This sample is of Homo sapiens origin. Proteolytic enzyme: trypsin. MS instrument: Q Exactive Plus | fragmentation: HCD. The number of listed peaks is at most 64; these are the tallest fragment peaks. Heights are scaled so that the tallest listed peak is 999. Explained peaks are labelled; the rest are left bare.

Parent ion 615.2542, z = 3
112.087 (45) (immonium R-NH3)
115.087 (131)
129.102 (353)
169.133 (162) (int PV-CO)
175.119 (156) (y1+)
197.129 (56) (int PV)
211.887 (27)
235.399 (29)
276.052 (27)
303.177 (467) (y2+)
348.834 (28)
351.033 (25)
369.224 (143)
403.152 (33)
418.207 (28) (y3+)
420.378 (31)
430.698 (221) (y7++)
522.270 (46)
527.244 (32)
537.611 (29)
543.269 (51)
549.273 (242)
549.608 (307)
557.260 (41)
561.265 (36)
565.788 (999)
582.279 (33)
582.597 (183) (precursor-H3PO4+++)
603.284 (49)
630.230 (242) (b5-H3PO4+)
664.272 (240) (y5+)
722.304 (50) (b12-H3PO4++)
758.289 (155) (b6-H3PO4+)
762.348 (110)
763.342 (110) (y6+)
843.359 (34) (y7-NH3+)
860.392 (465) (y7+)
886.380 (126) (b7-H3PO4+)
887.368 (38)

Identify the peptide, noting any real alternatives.
S[Phospho]C[Carbamidomethyl]REDQKPVMDDQR
Match probability: 99%
Not ruled out: none found

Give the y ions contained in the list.
y1, y2, y3, y5, y6 and y7.

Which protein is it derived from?
HLA class II histocompatibility antigen gamma chain (CD74, P04233), residues 8 to 21.